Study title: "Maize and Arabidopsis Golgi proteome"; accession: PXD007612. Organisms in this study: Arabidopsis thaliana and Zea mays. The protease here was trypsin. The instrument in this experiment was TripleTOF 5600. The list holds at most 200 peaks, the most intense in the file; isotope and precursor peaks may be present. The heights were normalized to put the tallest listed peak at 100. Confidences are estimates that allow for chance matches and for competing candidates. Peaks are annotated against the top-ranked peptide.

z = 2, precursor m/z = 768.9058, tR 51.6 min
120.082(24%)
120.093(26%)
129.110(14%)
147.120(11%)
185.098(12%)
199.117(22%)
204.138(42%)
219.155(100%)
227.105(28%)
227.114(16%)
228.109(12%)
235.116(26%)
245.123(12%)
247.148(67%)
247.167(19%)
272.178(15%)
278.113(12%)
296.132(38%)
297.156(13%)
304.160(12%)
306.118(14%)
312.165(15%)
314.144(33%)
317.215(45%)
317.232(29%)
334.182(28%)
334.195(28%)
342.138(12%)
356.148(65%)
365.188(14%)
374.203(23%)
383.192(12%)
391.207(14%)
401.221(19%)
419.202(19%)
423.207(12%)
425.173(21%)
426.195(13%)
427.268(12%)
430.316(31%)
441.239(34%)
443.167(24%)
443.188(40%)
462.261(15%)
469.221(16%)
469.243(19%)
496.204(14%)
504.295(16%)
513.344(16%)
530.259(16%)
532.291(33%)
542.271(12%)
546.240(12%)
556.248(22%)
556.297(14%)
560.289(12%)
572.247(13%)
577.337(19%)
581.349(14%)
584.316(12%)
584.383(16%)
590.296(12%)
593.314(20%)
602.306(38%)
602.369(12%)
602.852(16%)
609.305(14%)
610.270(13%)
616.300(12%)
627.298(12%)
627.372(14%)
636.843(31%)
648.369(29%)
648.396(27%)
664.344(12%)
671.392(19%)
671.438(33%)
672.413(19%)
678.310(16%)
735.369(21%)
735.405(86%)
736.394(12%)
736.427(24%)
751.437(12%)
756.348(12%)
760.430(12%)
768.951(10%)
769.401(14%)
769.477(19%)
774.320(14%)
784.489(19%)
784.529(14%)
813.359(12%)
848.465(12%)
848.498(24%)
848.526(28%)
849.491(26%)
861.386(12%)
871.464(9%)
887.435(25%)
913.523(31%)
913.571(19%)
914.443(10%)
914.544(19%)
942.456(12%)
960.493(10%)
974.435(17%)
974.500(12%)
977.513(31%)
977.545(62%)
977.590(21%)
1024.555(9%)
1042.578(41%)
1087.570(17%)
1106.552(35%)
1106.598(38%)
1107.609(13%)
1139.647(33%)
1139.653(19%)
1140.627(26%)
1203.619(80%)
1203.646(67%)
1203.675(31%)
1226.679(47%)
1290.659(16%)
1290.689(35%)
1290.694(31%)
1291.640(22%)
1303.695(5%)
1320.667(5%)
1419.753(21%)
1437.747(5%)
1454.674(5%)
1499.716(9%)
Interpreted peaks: 204.138 = y(2) | 317.215 = y(3) | 430.316 = y(4) | 577.337 = y(5) | 648.369 = y(6) | 735.405 = y(7) | 848.498 = y(8) | 977.545 = y(9) | 1106.598 = y(10) | 1203.619 = y(11) | 602.306 = y(11)^2 | 1290.659 = y(12) | 1437.747 = y(13) | 247.148 = b(2) | 334.182 = b(3) | 560.289 = b(5) | 960.493 = b(9) | 513.344 = y(5)-CH4SO | 584.383 = y(6)-CH4SO | 784.489 = y(8)-CH4SO | 1042.578 = y(10)-CH4SO | 1139.647 = y(11)-CH4SO | 593.314 = y(11)-H2O^2 | 1226.679 = y(12)-CH4SO | 636.843 = y(12)-H2O^2 | 1419.753 = y(13)-H2O | 542.271 = b(5)-H2O | 942.456 = b(9)-H2O | 219.155 = a(2) | 356.148 = internal-PEE | 419.202 = internal-ISAM(ox) | 627.298 = internal-PEEISA | 120.082 = imm. F | 1107.609 = y(10) M+1
Matches:
#1 VFSPEEISAM(ox)ILGK (0.99)
PTMs: oxidation on M10 | Precursor mass error: +4.2 ppm | Matched intensity: 38% | Residues the ladder does not order: G13-K14